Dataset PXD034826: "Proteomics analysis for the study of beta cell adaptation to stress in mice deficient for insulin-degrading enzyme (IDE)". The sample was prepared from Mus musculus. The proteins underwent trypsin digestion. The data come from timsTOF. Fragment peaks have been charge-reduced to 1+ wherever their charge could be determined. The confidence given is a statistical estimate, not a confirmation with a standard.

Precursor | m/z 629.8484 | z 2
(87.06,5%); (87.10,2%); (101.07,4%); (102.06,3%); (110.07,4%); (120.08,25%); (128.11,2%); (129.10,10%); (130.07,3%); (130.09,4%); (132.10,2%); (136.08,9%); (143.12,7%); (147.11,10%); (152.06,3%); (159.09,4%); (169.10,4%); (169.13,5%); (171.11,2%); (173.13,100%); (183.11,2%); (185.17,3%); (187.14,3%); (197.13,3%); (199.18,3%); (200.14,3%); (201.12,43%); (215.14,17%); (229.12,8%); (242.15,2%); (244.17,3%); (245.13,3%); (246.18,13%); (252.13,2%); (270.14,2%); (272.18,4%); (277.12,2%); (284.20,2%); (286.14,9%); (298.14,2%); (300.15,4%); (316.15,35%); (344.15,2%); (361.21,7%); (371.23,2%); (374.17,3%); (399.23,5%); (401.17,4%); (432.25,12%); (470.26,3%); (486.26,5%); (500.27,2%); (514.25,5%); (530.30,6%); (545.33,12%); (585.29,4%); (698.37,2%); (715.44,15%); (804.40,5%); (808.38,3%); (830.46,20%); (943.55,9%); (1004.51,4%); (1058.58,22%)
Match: SLDLDGIIADVK
Confidence in the match: high, 99%
Also possible: none
Calculated monoisotopic mass: 1257.6816 Da; Mass error: +0.5 ppm; Matched intensity: 68%; Bonds covered: 9 of 11; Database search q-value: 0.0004; Protein: Keratin, type II cytoskeletal 7 (Krt7, Q9DCV7); Residues: 248-259; Precursor neutral mass: 1257.682 Da
Assigned peaks: 147.11: y1, 246.18: y2, 361.21: y3, 432.25: y4, 545.33: y5, 715.44: y7, 830.46: y8, 943.55: y9, 1058.58: y10, 201.12: b2, 316.15: b3, 129.10: y1-H2O, 130.09: y1-NH3, 183.11: b2-H2O, 298.14: b3-H2O, 173.13: a2, 143.12: internal-GI-CO, 171.11: internal-GI, 229.12: internal-LD, 284.20: internal-GII, 286.14: internal-LDG, 300.15: internal-IAD, 344.15: internal-DLD, 399.23: internal-LDGI, 401.17: internal-DLDG